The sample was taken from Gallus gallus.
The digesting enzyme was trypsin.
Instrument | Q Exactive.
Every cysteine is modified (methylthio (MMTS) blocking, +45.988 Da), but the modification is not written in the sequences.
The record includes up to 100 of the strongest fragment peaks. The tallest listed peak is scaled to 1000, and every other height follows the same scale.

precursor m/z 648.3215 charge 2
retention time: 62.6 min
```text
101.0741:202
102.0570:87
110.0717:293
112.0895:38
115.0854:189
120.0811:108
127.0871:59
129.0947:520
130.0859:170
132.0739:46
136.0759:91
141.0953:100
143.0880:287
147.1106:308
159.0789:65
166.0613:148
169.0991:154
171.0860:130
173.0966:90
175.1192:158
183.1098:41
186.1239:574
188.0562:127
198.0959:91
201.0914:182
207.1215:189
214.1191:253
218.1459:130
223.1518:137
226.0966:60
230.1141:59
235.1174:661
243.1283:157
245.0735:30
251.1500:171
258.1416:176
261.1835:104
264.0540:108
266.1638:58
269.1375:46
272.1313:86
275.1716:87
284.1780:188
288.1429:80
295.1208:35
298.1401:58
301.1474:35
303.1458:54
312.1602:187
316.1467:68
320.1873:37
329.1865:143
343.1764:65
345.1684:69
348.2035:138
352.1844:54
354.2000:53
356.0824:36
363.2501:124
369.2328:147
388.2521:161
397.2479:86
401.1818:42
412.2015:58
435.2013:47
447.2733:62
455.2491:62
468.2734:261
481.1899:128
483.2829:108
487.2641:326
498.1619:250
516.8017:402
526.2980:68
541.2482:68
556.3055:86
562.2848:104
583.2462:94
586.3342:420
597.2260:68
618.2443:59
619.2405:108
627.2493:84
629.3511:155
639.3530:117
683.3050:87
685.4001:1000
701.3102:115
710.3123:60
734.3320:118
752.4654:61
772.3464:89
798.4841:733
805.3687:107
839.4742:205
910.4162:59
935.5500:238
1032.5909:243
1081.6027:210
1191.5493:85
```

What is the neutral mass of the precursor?
That works out to 1294.628 Da: (m/z − 1.00728) × 2.

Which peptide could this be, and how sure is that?
NCPHIVVGTPGR (99%)

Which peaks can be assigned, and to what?
175.1192,y1
487.2641,y5
586.3342,y6
685.4001,y7
798.4841,y8
935.5500,y9
468.2734,y9++
1032.5909,y10
516.8017,y10++
498.1619,b4
710.3123,b6
348.2035,internal PHI
447.2733,internal PHIV
110.0717,immonium H

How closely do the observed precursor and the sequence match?
The m/z should be 648.3210 in theory, so the error is +0.8 ppm.

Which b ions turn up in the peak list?
b4 and b6.